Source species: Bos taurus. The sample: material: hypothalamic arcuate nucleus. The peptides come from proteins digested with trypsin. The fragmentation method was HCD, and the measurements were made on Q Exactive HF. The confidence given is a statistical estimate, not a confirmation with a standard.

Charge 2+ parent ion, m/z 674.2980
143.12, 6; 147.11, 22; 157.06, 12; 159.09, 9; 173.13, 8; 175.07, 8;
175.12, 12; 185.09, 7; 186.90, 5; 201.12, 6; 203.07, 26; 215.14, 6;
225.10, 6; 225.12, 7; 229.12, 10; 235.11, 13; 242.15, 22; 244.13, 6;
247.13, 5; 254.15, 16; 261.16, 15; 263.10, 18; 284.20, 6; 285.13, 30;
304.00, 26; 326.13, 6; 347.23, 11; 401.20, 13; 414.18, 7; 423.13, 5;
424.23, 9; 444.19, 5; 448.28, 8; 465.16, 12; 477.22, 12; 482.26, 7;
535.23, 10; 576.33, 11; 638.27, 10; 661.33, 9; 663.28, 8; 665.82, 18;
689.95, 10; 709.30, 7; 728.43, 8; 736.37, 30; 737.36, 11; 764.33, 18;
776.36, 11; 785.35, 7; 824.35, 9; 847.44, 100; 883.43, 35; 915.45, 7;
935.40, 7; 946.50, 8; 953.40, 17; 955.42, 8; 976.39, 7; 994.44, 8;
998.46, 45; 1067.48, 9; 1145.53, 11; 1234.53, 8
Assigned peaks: y1 +K = 147.11; y3 +SI = 347.23; y4 +T = 448.28; y5 +Q = 576.33; y6 +C(+57.02) = 736.37; y7 +F = 883.43; y8 +D = 998.46; y9 +F = 1145.53; b2 +SD = 203.07; b4 +FD = 465.16; a2 = 175.07; internal-DFC(+57.02) = 423.13
Top candidate: SDFDFC(+57.02)QTSIK
Reliability: confident
Error: +0.1 ppm | Cleavages seen: 8 of 10 | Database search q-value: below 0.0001 | From protein: Threonine synthase like 1 (THNSL1, A0AAA9T2U9) | Organism: Bos taurus | Measured neutral mass: 1346.581 Da | Residues whose order the peaks leave open: S1-D2, S9-I10